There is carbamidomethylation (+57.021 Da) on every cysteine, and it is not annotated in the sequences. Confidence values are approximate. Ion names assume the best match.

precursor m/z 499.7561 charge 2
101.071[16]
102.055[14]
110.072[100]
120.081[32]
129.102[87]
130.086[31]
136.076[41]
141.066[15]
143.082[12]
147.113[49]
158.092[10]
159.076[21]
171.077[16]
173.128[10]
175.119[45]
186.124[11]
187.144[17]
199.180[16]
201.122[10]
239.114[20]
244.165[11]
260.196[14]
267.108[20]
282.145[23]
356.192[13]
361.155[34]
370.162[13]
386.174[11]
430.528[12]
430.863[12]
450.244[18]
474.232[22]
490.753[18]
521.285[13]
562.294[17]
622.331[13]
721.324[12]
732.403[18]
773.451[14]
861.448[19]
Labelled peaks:
147.11: y1
260.20: y2
732.40: y6
861.45: y7
267.11: b2
370.16: b6²⁺
129.10: y1-H2O
130.09: y1-NH3
361.16: b6-H2O²⁺
239.11: a2
490.75: precursor-H2O²⁺
173.13: SI-CO internal
201.12: SI internal
102.06: immonium E
110.07: immonium H
120.08: immonium F
Best hit: HEFHTSIK
ID confidence: high
Close rivals: none
Mods: none
Precursor error: -0.5 ppm
From protein: Synemin (Synm, Q70IV5)
Protein positions: 931-938
Measured neutral mass: 997.498 Da
Peptide ends: one end was not made by the enzyme
Order taken from the database: F3-S6

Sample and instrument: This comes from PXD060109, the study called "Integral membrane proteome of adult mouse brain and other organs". The specimen is from Mus musculus. Experimental condition: genotype: wild type; material: bladder; extract: integral membrane fraction (carbonate-extracted); time: adult. Enzyme used for proteolysis: trypsin.